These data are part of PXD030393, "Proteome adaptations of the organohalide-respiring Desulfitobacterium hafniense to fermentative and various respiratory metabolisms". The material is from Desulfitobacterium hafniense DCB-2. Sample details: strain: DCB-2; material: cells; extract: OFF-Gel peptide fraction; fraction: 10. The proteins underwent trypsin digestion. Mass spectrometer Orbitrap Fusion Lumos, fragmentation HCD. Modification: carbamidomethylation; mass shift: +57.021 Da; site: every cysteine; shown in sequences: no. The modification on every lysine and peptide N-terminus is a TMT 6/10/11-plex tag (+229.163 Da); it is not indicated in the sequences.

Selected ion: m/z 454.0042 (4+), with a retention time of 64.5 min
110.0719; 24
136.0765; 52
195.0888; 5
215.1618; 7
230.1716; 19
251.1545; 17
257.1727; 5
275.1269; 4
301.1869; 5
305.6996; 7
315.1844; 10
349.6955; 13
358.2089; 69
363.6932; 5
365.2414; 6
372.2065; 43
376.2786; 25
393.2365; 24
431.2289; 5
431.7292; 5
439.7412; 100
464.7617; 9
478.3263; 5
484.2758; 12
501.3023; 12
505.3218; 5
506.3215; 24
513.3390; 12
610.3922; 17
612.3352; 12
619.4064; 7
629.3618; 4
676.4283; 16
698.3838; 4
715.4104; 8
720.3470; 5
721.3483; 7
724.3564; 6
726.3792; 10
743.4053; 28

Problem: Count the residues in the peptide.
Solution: 11 residues in total.

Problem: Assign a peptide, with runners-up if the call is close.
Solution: YLLGHDM(+15.99)QPHK [99%]

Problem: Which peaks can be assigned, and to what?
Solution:
m/z 136.0765: imm. Y
m/z 376.2786: y1
m/z 110.0719: imm. H
m/z 393.2365: b1
m/z 506.3215: b2
m/z 230.1716: cleaved tag
m/z 610.3922: y3
m/z 676.4283: b4
m/z 513.3390: y2
m/z 464.7617: b6^2
m/z 305.6996: y3^2
m/z 619.4064: b3
m/z 365.2414: a1
m/z 257.1727: y2^2
m/z 478.3263: a2

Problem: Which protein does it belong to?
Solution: Respiratory-chain NADH dehydrogenase domain 51 kDa subunit (Dhaf_4896, B8G0F4), residues 267 to 277.

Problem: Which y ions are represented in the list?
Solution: y1, y2 and y3.

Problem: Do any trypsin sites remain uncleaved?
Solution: No.

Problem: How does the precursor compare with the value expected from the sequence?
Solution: Theory gives m/z 454.0012; the error is then +6.5 ppm.